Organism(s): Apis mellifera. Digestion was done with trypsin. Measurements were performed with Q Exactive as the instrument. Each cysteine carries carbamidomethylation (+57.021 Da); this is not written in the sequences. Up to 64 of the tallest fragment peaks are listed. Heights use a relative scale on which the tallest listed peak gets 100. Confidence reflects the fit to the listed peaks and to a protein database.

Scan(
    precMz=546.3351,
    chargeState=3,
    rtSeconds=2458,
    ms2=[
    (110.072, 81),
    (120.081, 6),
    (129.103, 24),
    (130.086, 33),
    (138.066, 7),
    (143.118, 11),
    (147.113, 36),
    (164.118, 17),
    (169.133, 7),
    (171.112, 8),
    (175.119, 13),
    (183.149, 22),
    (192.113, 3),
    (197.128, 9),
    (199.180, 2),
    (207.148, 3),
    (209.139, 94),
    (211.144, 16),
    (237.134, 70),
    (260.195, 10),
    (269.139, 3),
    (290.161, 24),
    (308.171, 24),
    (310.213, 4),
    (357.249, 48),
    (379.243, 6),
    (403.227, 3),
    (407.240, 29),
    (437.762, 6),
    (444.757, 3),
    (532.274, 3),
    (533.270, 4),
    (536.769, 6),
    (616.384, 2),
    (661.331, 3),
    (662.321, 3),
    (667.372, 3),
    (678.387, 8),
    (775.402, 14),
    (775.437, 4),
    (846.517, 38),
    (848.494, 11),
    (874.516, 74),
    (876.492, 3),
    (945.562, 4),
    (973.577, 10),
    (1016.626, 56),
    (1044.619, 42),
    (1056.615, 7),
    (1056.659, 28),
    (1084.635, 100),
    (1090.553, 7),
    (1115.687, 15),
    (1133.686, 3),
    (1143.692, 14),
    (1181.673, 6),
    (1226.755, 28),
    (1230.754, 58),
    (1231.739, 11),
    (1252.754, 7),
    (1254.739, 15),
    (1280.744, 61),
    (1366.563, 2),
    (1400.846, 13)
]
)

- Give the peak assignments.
  imm(H) at 110.072, y1-H2O at 129.103, y1-NH3 at 130.086, internal VA-CO at 143.118, y1 at 147.113, internal VP-CO at 169.133, internal VA at 171.112, internal PI-CO at 183.149, internal VP at 197.128, a2 at 209.139, internal PI at 211.144, b2 at 237.134, y2 at 260.195, b3-H2O at 290.161, b3 at 308.171, internal VPI at 310.213, y3 at 357.249, a4 at 379.243, b4 at 407.240, b8 2+ at 444.757, internal PVERPV at 678.387, y9-H2O at 1016.626, b10 at 1084.635, y10-H2O at 1115.687, y10 at 1133.686, b11 at 1181.673, y11 at 1230.754, a12 at 1252.754, b12 at 1280.744, y13 at 1400.846

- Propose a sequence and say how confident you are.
  1) HVAVPVERPVPVPIK (99%)